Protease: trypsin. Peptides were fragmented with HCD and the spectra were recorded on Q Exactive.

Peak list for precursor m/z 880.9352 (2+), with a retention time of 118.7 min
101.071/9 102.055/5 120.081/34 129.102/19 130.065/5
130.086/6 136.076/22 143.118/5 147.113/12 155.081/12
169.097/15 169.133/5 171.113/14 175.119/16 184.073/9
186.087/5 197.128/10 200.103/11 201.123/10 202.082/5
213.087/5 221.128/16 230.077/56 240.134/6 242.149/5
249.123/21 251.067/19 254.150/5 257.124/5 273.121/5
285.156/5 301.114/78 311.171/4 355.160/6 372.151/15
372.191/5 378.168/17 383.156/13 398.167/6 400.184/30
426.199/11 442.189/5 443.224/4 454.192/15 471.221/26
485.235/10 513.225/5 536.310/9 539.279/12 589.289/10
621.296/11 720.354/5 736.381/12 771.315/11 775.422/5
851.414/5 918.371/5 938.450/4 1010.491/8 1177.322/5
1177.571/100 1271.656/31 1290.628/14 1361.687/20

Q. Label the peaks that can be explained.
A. y1 (147.113), y4 (536.310), y6 (736.381), y7 (851.414), y8 (938.450), y11 (1177.571), y11++ (589.289), y13 (1361.687), b2 (230.077), b3 (301.114), b4 (400.184), b5 (471.221), y1-H2O (129.102), y1-NH3 (130.086), b4-NH3 (383.156), b5-NH3 (454.192), a2 (202.082), a3 (273.121), a5 (443.224), int AV-CO (143.118), int PA (169.097), int AV (171.113), int NA (186.087), int PAA (240.134), int AVA (242.149), int NAV (285.156), E immonium (102.055), F immonium (120.081)

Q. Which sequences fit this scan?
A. DNAVALPAASDAEEFLK [0.99]

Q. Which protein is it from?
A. 33kDa oxygen evolving protein of photosystem II (D9Q98_002581, A0A9D4TTL9), residues 221 to 237.

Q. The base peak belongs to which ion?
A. For m/z 1177.571, the assignment is y11: the last 11 residues (PAASDAEEFLK), charge 1+.

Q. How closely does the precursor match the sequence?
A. That is an error of -4.0 ppm, since the calculated m/z is 880.9387.